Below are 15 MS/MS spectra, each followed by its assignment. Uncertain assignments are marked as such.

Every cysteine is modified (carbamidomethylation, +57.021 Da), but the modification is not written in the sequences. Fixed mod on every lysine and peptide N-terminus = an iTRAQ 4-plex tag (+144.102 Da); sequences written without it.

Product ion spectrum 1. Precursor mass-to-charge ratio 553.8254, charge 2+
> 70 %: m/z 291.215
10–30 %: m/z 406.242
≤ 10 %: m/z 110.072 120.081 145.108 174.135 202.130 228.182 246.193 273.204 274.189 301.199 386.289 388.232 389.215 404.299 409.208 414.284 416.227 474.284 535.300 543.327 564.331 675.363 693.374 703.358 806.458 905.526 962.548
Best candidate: GVIECLK
Reliability: confident
Protein match: Isocitrate dehydrogenase [NAD] subunit, mitochondrial (Idh3b, Q91VA7) | Taxon: Mus musculus
Peak labels: y1 291.215, y2 404.299, y3 564.331, y4 693.374, y5 806.458, y6 905.526, b1 202.130, b2 301.199, b3 414.284, b4 543.327, b5 703.358, y1-NH3 274.189, y4-H2O 675.363, a1 174.135, a2 273.204, a3 386.289, cleaved tag 145.108

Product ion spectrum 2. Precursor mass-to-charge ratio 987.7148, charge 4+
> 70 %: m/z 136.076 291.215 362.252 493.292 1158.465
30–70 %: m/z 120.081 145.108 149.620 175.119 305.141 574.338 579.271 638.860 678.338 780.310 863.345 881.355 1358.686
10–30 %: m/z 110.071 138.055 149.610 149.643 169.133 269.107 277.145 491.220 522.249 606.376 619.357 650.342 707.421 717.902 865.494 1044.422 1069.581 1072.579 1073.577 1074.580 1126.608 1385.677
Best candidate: CWSSDTYNPVPGVMHGVPSSNNYQGGFGTTLMAK
Reliability: fairly confident
Protein match: 3-hydroxyisobutyrate dehydrogenase, mitochondrial (Hibadh, Q99L13) | Taxon: Mus musculus
Peak labels: y1 291.215, y2 362.252, y3 493.292, y4 606.376, y5 707.421, y7 865.494, y9 1069.581, y10 1126.608, b1 305.141, b2 491.220, b5 780.310, b6 881.355, b7 1044.422, b8 1158.465, b6-H2O 863.345, a1 277.145, internal-MH 269.107, internal-PGVMH 522.249, internal-PGVMHG 579.271, immonium H 110.071, immonium F 120.081, immonium Y 136.076, cleaved tag 145.108

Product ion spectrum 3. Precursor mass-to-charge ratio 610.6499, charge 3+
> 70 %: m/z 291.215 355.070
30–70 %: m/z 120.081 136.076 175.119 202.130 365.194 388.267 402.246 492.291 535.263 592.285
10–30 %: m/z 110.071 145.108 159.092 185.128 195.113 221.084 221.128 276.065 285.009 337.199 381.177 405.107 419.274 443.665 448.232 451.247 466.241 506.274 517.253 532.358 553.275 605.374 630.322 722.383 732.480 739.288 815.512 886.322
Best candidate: M(ox)DMSNM(ox)VLSLIQK
Reliability: tentative
Alternatives: MDM(ox)SNM(ox)VLSLIQK - doubtful
The doubt is over which residue is modified.
Peak labels under the best match: y1 291.215, y2 419.274, y3 532.358, y5 732.480, b5 739.288, b6 886.322, y2-NH3 402.246, cleaved tag 145.108

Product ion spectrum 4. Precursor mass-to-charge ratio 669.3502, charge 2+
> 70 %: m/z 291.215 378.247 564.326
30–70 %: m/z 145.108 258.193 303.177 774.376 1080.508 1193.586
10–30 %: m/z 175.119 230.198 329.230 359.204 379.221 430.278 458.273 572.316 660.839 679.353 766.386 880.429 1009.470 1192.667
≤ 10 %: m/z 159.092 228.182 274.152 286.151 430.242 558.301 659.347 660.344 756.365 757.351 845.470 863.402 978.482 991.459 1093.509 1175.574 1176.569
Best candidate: LAENSDWSK
Reliability: confident
Protein match: Adhesion G-protein coupled receptor G2 (Adgrg2, Q8CJ12) | Taxon: Mus musculus
Peak labels: y1 291.215, y2 378.247, y3 564.326, y4 679.353, y5 766.386, y6 880.429, y7 1009.470, y8 1080.508, b1 258.193, b2 329.230, b3 458.273, b4 572.316, b5 659.347, b6 774.376, y6-NH3 863.402, y7-H2O 991.459, b6-H2O 756.365, b6-NH3 757.351, a1 230.198, a3 430.278, precursor-H2O++ 660.344, precursor-NH3++ 660.839, immonium W 159.092, cleaved tag 145.108

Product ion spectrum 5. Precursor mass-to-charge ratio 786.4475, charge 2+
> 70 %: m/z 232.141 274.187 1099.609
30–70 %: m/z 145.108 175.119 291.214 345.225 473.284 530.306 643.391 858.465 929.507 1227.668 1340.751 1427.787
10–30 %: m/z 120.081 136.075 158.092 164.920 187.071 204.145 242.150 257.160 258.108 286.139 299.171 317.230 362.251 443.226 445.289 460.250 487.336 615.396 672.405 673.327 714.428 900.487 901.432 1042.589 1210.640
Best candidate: SLQGLAGEIVGEVR
Reliability: confident
Protein match: Regulator of microtubule dynamics protein 3 (Rmdn3, Q3UJU9) | Taxon: Mus musculus
Peak labels: y1 175.119, y2 274.187, y4 460.250, y6 672.405, y8 858.465, y9 929.507, y10 1042.589, y11 1099.609, y12 1227.668, y13 1340.751, b1 232.141, b2 345.225, b3 473.284, b4 530.306, b5 643.391, b6 714.428, b8 900.487, y1-NH3 158.092, y2-NH3 257.160, y4-NH3 443.226, y12-NH3 1210.640, a1 204.145, a2 317.230, a3 445.289, a5 615.396, internal-GE 187.071, internal-LQ 242.150, internal-AGE 258.108, internal-VGE 286.139, internal-LQG 299.171, cleaved tag 145.108

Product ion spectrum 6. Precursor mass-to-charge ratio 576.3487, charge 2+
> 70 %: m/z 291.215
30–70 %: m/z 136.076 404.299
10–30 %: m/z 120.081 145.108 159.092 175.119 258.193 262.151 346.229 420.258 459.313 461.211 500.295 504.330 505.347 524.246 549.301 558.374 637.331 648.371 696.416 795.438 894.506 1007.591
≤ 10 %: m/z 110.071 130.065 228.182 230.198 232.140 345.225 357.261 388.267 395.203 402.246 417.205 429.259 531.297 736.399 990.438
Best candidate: LVFVEEK
Reliability: fairly confident
Alternatives: LVFIDEK - doubtful
Different peptides fit this precursor.
Protein match: Sentrin-specific protease 8 (Senp8, Q9D2Z4) | Taxon: Mus musculus
Peak labels under the best match: y1 291.215, y2 420.258, y3 549.301, y4 648.371, y5 795.438, y6 894.506, b1 258.193, b2 357.261, b3 504.330, y2-H2O 402.246, a1 230.198, immonium F 120.081, cleaved tag 145.108

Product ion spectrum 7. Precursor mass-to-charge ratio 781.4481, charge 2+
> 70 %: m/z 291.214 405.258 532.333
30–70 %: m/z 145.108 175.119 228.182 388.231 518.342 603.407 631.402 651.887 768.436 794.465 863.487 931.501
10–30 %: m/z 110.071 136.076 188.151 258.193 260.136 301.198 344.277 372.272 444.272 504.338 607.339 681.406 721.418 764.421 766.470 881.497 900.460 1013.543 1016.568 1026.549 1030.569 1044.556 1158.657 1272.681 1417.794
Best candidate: DKVYSYLNK
Reliability: confident
Protein match: NPC intracellular cholesterol transporter 2 (Npc2, Q9Z0J0) | Taxon: Mus musculus
Peak labels: y1 291.214, y2 405.258, y3 518.342, y4 681.406, y5 768.436, y6 931.501, y7 1030.569, y8++ 651.887, b1 260.136, b2 532.333, b3 631.402, b4 794.465, b5 881.497, b6 1044.556, y2-NH3 388.231, y7-NH3 1013.543, b5-H2O 863.487, b6-H2O 1026.549, a2 504.338, a3 603.407, a4 766.470, a6 1016.568, internal-KV-CO 344.277, internal-KV 372.272, immonium Y 136.076, cleaved tag 145.108

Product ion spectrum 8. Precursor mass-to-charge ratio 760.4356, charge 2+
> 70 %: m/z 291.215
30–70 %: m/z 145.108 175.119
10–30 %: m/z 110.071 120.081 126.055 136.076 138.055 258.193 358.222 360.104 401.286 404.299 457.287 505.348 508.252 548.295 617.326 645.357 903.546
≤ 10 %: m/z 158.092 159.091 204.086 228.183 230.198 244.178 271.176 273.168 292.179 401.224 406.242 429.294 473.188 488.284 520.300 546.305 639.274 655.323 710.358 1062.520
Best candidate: ITEEPMGITLK
Reliability: confident
Protein match: 55 kDa erythrocyte membrane protein (Mpp1, P70290) | Taxon: Mus musculus
Peak labels: y1 291.215, y2 404.299, y3 505.348, y7 903.546, b1 258.193, b3 488.284, b4 617.326, a1 230.198, cleaved tag 145.108

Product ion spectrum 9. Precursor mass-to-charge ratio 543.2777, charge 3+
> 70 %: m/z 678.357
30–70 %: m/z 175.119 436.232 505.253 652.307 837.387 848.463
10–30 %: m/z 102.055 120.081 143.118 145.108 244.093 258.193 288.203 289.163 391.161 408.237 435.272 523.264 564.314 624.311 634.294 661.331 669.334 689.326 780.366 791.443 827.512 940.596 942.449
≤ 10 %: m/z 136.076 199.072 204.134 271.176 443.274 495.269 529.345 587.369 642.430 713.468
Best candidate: GSFSEQGINEFLR
Reliability: confident
Protein match: Protein disulfide-isomerase A6 (Pdia6, Q922R8) | Taxon: Mus musculus
Peak labels: y1 175.119, y2 288.203, y3 435.272, y4 564.314, y5 678.357, y6 791.443, y7 848.463, b2 289.163, b3 436.232, b4 523.264, b5 652.307, b6 780.366, b7 837.387, y2-NH3 271.176, y5-NH3 661.331, b4-H2O 505.253, b5-H2O 634.294, a3 408.237, a4 495.269, a5 624.311, internal-NE 244.093, internal-NEF 391.161, immonium E 102.055, immonium F 120.081, cleaved tag 145.108

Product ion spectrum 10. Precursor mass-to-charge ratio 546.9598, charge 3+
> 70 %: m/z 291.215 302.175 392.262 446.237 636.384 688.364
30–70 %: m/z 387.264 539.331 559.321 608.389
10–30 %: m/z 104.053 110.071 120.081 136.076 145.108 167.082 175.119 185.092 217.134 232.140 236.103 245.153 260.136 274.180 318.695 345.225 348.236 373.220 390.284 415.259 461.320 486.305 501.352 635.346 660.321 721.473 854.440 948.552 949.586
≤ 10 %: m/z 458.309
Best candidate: VSDIEPSMPFTK
Reliability: confident
Protein match: Presequence protease, mitochondrial (Pitrm1, Q8K411) | Taxon: Mus musculus
Peak labels: y1 291.215, y2 392.262, y3 539.331, y4 636.384, y4++ 318.695, b3 446.237, b4 559.321, b5 688.364, internal-PS-H2O 167.082, internal-PS 185.092, immonium M 104.053, immonium F 120.081, cleaved tag 145.108

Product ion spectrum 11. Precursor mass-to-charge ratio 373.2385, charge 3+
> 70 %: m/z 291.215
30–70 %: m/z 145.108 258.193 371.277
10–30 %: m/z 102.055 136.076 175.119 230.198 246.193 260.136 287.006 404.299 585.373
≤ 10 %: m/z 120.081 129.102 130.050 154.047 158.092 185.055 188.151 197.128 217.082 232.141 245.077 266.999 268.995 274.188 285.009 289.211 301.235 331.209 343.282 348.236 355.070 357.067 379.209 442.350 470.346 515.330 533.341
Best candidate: IIVDELK
Reliability: confident
Peak labels: y1 291.215, y2 404.299, y3 533.341, b1 258.193, b2 371.277, b3 470.346, b4 585.373, y1-NH3 274.188, y3-H2O 515.330, a1 230.198, a2 343.282, a3 442.350, internal-DE-CO 217.082, internal-DE 245.077, immonium E 102.055, cleaved tag 145.108

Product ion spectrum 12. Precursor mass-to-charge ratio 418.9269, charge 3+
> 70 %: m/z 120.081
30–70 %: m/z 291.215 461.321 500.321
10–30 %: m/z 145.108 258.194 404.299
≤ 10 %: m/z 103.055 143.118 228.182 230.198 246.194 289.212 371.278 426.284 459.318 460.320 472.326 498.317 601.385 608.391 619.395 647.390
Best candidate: ILEFFGLK
Reliability: confident
Protein match: Protein disulfide-isomerase (P4hb, P09103) | Taxon: Mus musculus
Peak labels: y1 291.215, y2 404.299, y3 461.321, y4 608.391, b1 258.194, b2 371.278, b3 500.321, b4 647.390, a1 230.198, a3 472.326, a4 619.395, immonium F 120.081, cleaved tag 145.108

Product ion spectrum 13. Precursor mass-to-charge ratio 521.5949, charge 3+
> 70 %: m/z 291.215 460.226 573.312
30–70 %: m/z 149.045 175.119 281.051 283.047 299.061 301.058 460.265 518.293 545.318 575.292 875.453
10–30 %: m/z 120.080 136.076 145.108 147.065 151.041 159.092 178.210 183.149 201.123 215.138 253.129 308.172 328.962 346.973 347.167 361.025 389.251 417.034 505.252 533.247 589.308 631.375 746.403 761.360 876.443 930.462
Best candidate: DSWLDNIDWVR
Reliability: confident
Protein match: CD2 antigen cytoplasmic tail-binding protein 2 (Cd2bp2, Q9CWK3) | Taxon: Mus musculus
Peak labels: y1 175.119, y3 460.265, y4 575.292, b2 347.167, b3 533.247, b5 761.360, a3 505.252, immonium W 159.092, cleaved tag 145.108

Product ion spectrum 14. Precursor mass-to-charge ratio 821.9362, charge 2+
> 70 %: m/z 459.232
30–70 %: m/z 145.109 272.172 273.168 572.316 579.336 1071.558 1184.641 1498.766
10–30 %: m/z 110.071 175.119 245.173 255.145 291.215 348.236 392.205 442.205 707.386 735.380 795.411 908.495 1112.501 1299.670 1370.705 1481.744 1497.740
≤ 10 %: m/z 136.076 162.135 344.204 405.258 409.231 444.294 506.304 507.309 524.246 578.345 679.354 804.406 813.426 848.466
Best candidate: QADLYISEGLHPR
Reliability: confident
Peak labels: y1 175.119, y2 272.172, y3 409.231, y5 579.336, y7 795.411, y8 908.495, y9 1071.558, y10 1184.641, y11 1299.670, y12 1370.705, b1 273.168, b2 344.204, b3 459.232, b4 572.316, b5 735.380, b6 848.466, y2-NH3 255.145, y3-NH3 392.205, b3-NH3 442.205, a1 245.173, a5 707.386, precursor-NH3++ 813.426, immonium H 110.071, immonium Y 136.076, cleaved tag 145.109

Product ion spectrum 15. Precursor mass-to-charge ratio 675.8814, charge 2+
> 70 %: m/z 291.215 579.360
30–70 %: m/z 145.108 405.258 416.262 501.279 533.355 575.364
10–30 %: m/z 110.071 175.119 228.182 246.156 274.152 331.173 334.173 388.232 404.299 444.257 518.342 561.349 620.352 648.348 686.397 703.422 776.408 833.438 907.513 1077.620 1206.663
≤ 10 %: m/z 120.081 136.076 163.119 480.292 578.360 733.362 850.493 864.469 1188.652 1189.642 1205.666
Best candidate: EGLGFQGLNK
Reliability: confident
Protein match: Mitochondrial 2-oxodicarboxylate carrier (Slc25a21, Q8BZ09) | Taxon: Mus musculus
Peak labels: y1 291.215, y2 405.258, y3 518.342, y4 575.364, y5 703.422, y6 850.493, y7 907.513, y9 1077.620, b1 274.152, b2 331.173, b3 444.257, b4 501.279, b5 648.348, b6 776.408, y2-NH3 388.232, y5-NH3 686.397, a1 246.156, a3 416.262, a5 620.352, immonium F 120.081, cleaved tag 145.108

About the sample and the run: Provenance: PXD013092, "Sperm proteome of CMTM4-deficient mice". Material from Mus musculus was analysed. Sample conditions: material: sperm; itraq mix: Cmtm4 knockout and wild type. Digestion: trypsin. The mass spectrometer used for acquisition was Q Exactive.